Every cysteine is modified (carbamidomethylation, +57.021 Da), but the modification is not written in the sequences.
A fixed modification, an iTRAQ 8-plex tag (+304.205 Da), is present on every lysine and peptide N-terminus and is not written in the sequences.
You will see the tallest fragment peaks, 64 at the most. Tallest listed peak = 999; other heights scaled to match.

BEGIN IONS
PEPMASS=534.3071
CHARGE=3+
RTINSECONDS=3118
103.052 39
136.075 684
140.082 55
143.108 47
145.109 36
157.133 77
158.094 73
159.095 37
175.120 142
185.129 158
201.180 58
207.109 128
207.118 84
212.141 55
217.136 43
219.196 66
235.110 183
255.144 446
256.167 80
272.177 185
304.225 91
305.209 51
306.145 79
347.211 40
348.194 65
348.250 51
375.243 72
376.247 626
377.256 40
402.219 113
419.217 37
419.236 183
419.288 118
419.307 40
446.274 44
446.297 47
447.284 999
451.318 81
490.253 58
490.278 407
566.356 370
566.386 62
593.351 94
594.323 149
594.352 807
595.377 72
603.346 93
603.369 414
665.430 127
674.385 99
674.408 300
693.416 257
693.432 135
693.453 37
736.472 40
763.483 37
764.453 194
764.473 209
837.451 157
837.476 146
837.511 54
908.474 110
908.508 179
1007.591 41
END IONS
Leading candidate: AAFVAYALAFPR - firm, 99%
Modified residues: only the fixed ones | Monoisotopic mass: 1599.9080 Da | Cleavages seen: 11 of 11 | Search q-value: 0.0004 | Protein match: Nicotinate phosphoribosyltransferase (NAPRT, A0ABI7VUL0) | Protein positions: 270-281 | Organism: Felis catus
What each peak is: b2 447.284 | b3 594.352 | immonium Y 136.075 | b1 376.247 | y2-NH3 255.144 | y5 603.369 | y4 490.278 | a3 566.356 | y6 674.408 | b4 693.416 | b5 764.453 | y2 272.177 | y3 419.236 | y8 908.508 | internal AL 185.129 | y7 837.451 | y1 175.120 | a4 665.430 | a2 419.288 | y3-NH3 402.219 | internal ALA 256.167 | internal AYA 306.145 | internal AL-CO 157.133 | y1-NH3 158.094 | a1 348.250 | whole tag 305.209

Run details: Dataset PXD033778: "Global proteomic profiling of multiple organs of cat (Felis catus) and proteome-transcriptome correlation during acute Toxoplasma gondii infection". The sample was taken from Felis catus. Conditions of this sample: time: 7 days post-infection. The sample was digested using trypsin. Spectra from TripleTOF 5600.